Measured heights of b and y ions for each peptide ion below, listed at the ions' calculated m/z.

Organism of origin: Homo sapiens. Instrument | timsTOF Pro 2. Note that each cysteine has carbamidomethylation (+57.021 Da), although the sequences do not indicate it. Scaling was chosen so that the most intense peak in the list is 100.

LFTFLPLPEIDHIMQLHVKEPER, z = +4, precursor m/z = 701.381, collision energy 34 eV
261.1598 12 b2
362.2074 14 b3
401.2143 86 y3
447.7432 70 y7++
504.2853 30 y8++
509.2758 43 b4
530.2569 48 y4
633.8348 58 y10++
658.3519 37 y5
690.3768 31 y11++
757.4203 15 y6
758.9063 14 y12++
816.4197 12 y13++
894.4792 33 y7
937.4831 40 y15++
986.0095 100 y16++
1007.5632 54 y8
1091.0779 58 y18++
1135.6218 46 y9
1266.6624 14 y10

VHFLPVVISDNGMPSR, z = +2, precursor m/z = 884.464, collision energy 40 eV
237.1346 27 b2
359.2037 4 y3
384.2030 100 b3
497.2871 39 b4
661.3086 4 y6
693.4083 10 b6
863.3676 11 y8
905.5607 23 b8
976.4517 20 y9
1075.5200 20 y10
1107.6198 20 b10
1174.5885 13 y11
1271.6412 25 y12
1384.7253 4 y13
1409.7246 4 b13
1531.7937 12 y14

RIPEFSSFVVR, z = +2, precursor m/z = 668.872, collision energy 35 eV
496.2878 38 b4
694.3882 35 y6
817.4203 42 b7
841.4567 20 y7
964.4887 44 b8
970.4993 35 y8
1063.5571 32 b9
1067.5520 100 y9
1162.6255 32 b10
1180.6361 33 y10

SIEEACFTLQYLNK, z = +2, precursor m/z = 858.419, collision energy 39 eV
261.1557 100 y2
330.1660 34 b3
374.2398 36 y3
459.2086 35 b4
530.2457 17 b5
537.3031 41 y4
665.3617 21 y5
690.2763 40 b6
778.4457 54 y6
879.4935 54 y7
938.3924 20 b8
1026.5619 37 y8
1051.4764 19 b9
1186.5925 38 y9
1257.6296 21 y10
1386.6722 16 y11
1515.7148 28 y12

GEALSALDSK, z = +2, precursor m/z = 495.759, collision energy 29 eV
234.1448 22 y2
258.1085 21 b3
349.1718 44 y3
458.2245 25 b5
462.2558 58 y4
533.2930 42 y5
620.3250 100 y6
733.4091 21 y7
804.4462 45 y8
844.4047 6 b9